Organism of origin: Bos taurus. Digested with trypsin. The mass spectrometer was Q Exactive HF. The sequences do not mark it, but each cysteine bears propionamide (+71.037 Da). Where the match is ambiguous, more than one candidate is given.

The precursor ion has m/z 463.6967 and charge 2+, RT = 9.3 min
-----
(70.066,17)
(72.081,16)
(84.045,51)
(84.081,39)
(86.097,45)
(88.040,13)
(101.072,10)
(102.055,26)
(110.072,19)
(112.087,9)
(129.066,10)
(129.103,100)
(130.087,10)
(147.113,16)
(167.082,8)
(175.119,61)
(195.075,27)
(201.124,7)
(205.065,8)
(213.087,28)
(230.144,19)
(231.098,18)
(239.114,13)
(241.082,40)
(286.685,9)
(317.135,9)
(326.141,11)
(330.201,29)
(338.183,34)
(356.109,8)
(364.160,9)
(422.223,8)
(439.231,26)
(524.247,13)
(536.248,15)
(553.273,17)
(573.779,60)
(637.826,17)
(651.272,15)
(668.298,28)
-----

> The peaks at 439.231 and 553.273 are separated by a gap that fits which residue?
A gap of 114.042 fits asparagine (N), residue mass 114.043.

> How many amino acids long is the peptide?
The peptide is 7 residues long.

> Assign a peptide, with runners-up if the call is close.
EEDNTYR
Confidence: almost certain
Could also be: none

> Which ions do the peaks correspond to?
175.12 y1, 338.18 y2, 439.23 y3, 553.27 y4, 668.30 y5, 536.25 y4-NH3, 651.27 y5-NH3, 326.14 y5-NH3++, 241.08 b2-H2O, 356.11 b3-H2O, 102.06 a1, 231.10 a2, 84.05 E-H2O immonium, 88.04 D immonium, 112.09 R-NH3 immonium

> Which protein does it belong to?
AP-1 complex subunit gamma (AP1G1, A0AAA9TSD9), residues 70 to 76.

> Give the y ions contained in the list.
y1, y2, y3, y4 and y5.

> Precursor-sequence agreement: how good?
We calculate m/z 463.6961, so the error is +1.2 ppm.